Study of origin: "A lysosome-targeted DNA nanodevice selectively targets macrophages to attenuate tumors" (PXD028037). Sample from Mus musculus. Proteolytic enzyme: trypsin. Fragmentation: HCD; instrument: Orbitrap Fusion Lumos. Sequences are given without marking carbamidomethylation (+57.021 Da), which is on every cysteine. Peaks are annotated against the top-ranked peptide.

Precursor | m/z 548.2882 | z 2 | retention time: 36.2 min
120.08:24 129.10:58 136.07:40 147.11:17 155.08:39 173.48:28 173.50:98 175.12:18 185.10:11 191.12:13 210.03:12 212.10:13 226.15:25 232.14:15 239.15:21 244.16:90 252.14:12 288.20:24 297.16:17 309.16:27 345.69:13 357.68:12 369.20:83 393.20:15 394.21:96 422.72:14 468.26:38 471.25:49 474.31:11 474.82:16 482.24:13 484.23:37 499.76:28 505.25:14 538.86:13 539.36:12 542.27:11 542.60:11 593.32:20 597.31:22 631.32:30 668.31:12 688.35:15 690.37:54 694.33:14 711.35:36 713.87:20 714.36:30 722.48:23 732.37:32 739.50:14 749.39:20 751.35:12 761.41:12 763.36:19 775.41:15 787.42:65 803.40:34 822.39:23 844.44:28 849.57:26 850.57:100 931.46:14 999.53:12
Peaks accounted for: 175.12 [y1+ +R], 593.32 [y5+], 297.16 [y5++], 690.37 [y6+ +P], 345.69 [y6++], 787.42 [y7+ +P], 394.21 [y7++], 844.44 [y8+ +G], 422.72 [y8++], 471.25 [y9++ +P], 499.76 [y10++ +G], 155.08 [b2+ +PG], 252.14 [b3+ +P], 309.16 [b4+ +G], 212.10 [internal GPG]
ID: PGPGPPPPHSR
Probability correct: 99%
Other candidates: n/a
Modified residues: none
Molecular formula: C49H74N16O13
Precursor error: -0.3 ppm
Share of listed intensity explained: 28%
Backbone bonds with an ion: 7 of 10
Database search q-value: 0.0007
Organism: Mus musculus
Termini: one end was not made by the enzyme